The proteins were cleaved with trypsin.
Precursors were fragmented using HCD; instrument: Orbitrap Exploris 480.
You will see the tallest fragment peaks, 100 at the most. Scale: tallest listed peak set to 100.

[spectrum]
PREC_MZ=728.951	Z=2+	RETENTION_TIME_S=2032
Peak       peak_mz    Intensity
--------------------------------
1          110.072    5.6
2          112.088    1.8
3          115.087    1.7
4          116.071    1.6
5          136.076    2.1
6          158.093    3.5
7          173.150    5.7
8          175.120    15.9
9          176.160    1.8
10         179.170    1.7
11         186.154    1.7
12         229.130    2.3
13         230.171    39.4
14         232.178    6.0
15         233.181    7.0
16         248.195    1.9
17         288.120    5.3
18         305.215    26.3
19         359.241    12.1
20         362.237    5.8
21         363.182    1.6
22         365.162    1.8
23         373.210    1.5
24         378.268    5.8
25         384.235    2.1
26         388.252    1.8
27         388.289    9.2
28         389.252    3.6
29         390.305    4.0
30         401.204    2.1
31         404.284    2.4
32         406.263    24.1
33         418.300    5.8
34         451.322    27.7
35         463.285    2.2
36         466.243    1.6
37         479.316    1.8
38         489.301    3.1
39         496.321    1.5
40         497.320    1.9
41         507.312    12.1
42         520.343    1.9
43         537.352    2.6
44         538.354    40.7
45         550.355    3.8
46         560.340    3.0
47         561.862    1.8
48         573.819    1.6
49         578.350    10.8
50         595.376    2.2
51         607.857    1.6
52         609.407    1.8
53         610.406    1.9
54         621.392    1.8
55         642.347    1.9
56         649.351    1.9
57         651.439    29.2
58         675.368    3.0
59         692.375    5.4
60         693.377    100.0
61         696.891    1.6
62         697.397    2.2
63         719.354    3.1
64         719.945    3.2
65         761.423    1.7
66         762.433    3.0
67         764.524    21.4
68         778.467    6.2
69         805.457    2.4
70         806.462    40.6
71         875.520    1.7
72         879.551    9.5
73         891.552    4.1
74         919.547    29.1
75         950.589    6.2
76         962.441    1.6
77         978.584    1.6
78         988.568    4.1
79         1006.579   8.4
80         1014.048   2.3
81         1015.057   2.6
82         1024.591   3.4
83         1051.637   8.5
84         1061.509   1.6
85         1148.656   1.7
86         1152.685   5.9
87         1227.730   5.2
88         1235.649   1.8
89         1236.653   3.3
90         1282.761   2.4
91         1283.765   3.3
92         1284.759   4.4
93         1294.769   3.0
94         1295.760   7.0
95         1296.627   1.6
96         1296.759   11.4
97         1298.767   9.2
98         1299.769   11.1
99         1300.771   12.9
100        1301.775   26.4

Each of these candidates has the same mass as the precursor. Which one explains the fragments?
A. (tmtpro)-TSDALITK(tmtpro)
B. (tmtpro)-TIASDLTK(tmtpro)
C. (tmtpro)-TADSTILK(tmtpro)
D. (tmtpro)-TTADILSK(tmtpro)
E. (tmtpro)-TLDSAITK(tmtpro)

D; (tmtpro)-TTADILSK(tmtpro). b and y ions with a match: 4 for A, 4 for B, 4 for C, 14 for D and 4 for E.

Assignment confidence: 99%
Peak identities: 693.377 -> b(4) | 538.354 -> y(2) | 806.462 -> b(5) | 651.439 -> y(3) | 919.547 -> b(6) | 451.322 -> y(1) | 305.215 -> intact tag | 406.263 -> b(1) | 764.524 -> y(4) | 507.312 -> b(2) | 578.350 -> b(3) | 879.551 -> y(5) | 1051.637 -> y(7) | 1006.579 -> b(7) | 778.467 -> a(5) | 950.589 -> y(6) | 378.268 -> a(1) | 288.120 -> internal-TAD | 988.568 -> b(7)-H2O | 891.552 -> a(6) | 550.355 -> a(3) | 719.945 -> p-H2O²⁺ | 489.301 -> b(2)-H2O | 560.340 -> b(3)-H2O | 675.368 -> b(4)-H2O | 401.204 -> internal-TADI | 520.343 -> y(2)-H2O | 479.316 -> a(2) | 978.584 -> a(7)